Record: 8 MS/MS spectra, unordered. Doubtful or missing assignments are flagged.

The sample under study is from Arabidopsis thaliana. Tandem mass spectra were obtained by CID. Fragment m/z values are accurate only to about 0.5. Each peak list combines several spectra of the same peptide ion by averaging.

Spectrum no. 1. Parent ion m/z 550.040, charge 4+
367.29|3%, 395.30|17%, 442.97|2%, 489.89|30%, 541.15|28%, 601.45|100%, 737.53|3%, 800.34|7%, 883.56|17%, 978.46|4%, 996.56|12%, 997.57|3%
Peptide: (+304.21)-TNTDFLPYNGDGFK(+304.21)
Match confidence: 60%
Explained peaks: 601.45 is y8²⁺ | 800.34 is b12²⁺ | 883.56 is b5 | 978.46 is b6-H2O | 996.56 is b6 | 997.57 is b6+i

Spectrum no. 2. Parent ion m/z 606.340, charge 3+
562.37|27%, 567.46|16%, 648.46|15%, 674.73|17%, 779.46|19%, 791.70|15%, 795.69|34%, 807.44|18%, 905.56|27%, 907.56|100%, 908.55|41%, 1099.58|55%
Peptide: (+304.21)-SFSTEGWVAPK(+304.21)
Match confidence: 60%
Explained peaks: 674.73 is b10-H2O²⁺ | 1099.58 is b7

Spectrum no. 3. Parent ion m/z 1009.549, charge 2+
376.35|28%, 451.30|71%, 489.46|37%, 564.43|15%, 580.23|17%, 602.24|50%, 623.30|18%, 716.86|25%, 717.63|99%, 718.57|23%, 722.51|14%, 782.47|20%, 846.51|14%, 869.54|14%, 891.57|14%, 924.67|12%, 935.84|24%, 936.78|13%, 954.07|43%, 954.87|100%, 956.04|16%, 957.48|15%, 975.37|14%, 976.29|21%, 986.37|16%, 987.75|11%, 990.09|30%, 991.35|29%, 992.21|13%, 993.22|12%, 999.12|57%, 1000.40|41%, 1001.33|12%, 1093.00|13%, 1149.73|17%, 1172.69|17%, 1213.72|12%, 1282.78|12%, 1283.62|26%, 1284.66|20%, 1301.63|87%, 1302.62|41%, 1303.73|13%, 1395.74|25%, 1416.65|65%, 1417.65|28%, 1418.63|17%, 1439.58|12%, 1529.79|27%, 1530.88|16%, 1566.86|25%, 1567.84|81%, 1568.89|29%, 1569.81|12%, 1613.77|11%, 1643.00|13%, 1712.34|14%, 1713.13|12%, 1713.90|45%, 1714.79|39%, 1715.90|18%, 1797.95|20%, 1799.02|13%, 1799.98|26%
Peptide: (+304.21)-AILN(+0.98)ESSEFVGDK(+304.21)
Match confidence: 99%
Explained peaks: 376.35 is b1 | 451.30 is y1 | 489.46 is b2 | 602.24 is b3 | 623.30 is y3 | 717.63 is b4 | 718.57 is b4+i | 722.51 is y4 | 846.51 is b5 | 869.54 is y5 | 1000.40 is prec-H2O²⁺ | 1149.73 is b8 | 1172.69 is y8 | 1283.62 is y9-H2O | 1301.63 is y9 | 1302.62 is y9+i | 1395.74 is b10 | 1416.65 is y10 | 1417.65 is y10+i | 1529.79 is y11 | 1530.88 is y11+i | 1567.84 is b12 | 1568.89 is b12+i | 1643.00 is y12

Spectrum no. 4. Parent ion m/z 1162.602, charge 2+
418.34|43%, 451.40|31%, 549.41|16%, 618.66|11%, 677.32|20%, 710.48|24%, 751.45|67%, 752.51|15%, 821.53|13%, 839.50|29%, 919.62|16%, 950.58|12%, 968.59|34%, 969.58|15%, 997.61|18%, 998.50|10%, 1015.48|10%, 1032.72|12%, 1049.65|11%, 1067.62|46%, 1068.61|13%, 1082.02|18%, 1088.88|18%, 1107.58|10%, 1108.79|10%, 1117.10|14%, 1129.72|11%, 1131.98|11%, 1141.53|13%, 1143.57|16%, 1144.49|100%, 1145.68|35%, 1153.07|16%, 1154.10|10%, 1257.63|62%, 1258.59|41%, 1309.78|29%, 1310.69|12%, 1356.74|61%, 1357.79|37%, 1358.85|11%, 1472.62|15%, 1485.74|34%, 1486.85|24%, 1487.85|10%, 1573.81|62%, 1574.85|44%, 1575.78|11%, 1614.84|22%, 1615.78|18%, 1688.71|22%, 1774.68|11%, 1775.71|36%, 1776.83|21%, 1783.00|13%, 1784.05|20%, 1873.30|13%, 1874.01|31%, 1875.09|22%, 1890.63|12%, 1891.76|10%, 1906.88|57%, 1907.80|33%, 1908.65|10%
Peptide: (+304.21)-IMSDTYEIVEEC(+57.02)VK(+304.21)
Match confidence: 99%
Explained peaks: 418.34 is b1 | 451.40 is y1 | 549.41 is b2 | 710.48 is y3 | 751.45 is b4 | 752.51 is b4+i | 821.53 is y4-H2O | 839.50 is y4 | 950.58 is y5-H2O | 968.59 is y5 | 969.58 is y5+i | 997.61 is b6-H2O | 998.50 is b6-H2O+i | 1015.48 is b6 | 1049.65 is y6-H2O | 1067.62 is y6 | 1068.61 is y6+i | 1144.49 is b7 | 1145.68 is b7+i | 1257.63 is b8 | 1258.59 is b8+i | 1309.78 is y8 | 1310.69 is y8+i | 1356.74 is b9 | 1357.79 is b9+i | 1485.74 is b10 | 1486.85 is b10+i | 1573.81 is y10 | 1574.85 is y10+i | 1614.84 is b11 | 1615.78 is b11+i | 1775.71 is y12 | 1776.83 is y12+i | 1874.01 is b13 | 1875.09 is b13+i | 1906.88 is y13 | 1907.80 is y13+i

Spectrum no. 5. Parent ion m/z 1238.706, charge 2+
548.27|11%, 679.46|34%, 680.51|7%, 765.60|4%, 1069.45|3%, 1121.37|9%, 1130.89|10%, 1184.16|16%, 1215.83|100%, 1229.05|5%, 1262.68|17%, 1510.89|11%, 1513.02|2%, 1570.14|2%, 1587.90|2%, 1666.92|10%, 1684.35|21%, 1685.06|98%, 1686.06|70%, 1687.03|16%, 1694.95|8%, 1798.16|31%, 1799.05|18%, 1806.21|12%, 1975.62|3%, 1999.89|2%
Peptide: (+304.21)-C(+57.02)TILPQEDK(+304.21)IPAIVDR
Match confidence: 90%
Explained peaks: 548.27 is b2-H2O | 679.46 is b3 | 680.51 is b3+i | 765.60 is y7-H2O | 1215.83 is y8 | 1570.14 is y11-H2O | 1587.90 is y11 | 1666.92 is y12-H2O | 1685.06 is y12 | 1686.06 is y12+i | 1798.16 is y13 | 1799.05 is y13+i

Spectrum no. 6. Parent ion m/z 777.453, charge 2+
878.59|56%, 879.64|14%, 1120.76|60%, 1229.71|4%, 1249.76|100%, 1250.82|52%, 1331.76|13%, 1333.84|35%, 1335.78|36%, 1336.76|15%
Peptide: (+304.21)-ELEGLEQK(+304.21)
Match confidence: 90%
Explained peaks: 878.59 is y5 | 879.64 is y5+i | 1120.76 is y7

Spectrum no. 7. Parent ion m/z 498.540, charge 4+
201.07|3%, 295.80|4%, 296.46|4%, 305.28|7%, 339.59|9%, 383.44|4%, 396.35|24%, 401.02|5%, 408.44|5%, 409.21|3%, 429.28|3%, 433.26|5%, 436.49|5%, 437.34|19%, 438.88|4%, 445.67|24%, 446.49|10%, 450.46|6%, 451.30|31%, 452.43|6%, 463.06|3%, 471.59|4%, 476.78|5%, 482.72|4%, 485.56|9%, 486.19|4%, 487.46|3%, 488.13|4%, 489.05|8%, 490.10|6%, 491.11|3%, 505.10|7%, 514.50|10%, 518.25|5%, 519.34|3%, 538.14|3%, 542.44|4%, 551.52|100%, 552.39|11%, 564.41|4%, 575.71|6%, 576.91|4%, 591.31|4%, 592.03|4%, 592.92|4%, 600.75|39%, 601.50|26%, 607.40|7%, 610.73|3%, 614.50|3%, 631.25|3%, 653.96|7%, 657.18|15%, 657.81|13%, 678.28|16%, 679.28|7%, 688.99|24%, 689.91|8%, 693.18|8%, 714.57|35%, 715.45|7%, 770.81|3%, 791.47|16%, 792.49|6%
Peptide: (+304.21)-GSSAALVLDGHDLK(+304.21)
Match confidence: 99%
Explained peaks: 396.35 is b6²⁺ | 445.67 is b7²⁺ | 451.30 is y1 | 452.43 is y1+i | 551.52 is y7²⁺ | 564.41 is y2 | 600.75 is y8²⁺ | 607.40 is b4 | 657.81 is y9²⁺ | 678.28 is b5 | 693.18 is y10²⁺ | 714.57 is b12²⁺ | 791.47 is b6 | 792.49 is b6+i

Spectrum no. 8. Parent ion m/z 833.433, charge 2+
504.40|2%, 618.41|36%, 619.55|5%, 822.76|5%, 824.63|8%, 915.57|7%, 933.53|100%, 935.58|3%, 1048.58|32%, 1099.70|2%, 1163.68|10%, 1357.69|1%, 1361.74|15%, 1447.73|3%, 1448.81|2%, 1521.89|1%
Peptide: (+304.21)-VVDDPTSVDGTTR
Match confidence: 90%
Explained peaks: 618.41 is b3 | 619.55 is b3+i | 824.63 is prec-H2O²⁺ | 915.57 is y9-H2O | 933.53 is y9 | 1048.58 is y10 | 1099.70 is b8-H2O | 1163.68 is y11